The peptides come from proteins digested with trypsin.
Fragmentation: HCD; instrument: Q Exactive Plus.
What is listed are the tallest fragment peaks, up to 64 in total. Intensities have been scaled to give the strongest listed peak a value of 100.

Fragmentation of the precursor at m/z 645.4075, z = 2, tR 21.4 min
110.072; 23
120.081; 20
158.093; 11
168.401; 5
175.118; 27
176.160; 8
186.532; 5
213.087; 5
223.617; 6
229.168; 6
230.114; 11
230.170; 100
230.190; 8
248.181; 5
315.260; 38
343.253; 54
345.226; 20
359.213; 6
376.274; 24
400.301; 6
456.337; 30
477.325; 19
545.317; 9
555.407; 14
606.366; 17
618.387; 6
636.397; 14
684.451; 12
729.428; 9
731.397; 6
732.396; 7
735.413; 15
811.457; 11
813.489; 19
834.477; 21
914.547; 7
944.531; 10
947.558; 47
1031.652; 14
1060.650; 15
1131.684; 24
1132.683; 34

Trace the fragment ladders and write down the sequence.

The precursor is at m/z 645.4075, its charge is 2+, and its neutral mass is 1288.800 Da.

Starting from water plus a proton (19.018), the y series reads from the C-terminus:
y1 376.274: +357.256 = K(+229.16)
y2 477.325: +101.051 = T
y3 606.366: +129.041 = E
y4 735.413: +129.047 = E
y5 834.477: +99.064 = V
y6 947.558: +113.081 = L/I
Taking the last y ion from MH+ leaves 342.25 = L/I with the terminal +229.16

Reading the b ions from the N-terminus, with a proton (1.007) as the start:
b1 343.253: +342.246 = L/I with the terminal +229.16
b2 456.337: +113.084 = L/I
b3 555.407: +99.070 = V
b4 684.451: +129.044 = E
b5 813.489: +129.038 = E
b6 914.547: +101.058 = T
The gap from the last b ion to the whole peptide (MH+, less water) is 357.25, which corresponds to K(+229.16)

The match is (+229.16)-IIVEETK(+229.16) (calculated mass 1288.801 Da). These steps cannot tell L from I.

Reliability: almost certain
Labelled peaks: 230.170 = intact tag | 343.253 = b1 | 947.558 = y6 | 315.260 = a1 | 456.337 = b2 | 376.274 = y1 | 834.477 = y5 | 477.325 = y2 | 813.489 = b5 | 606.366 = y3 | 735.413 = y4 | 555.407 = b3 | 636.397 = p-H2O++ | 684.451 = b4 | 914.547 = b6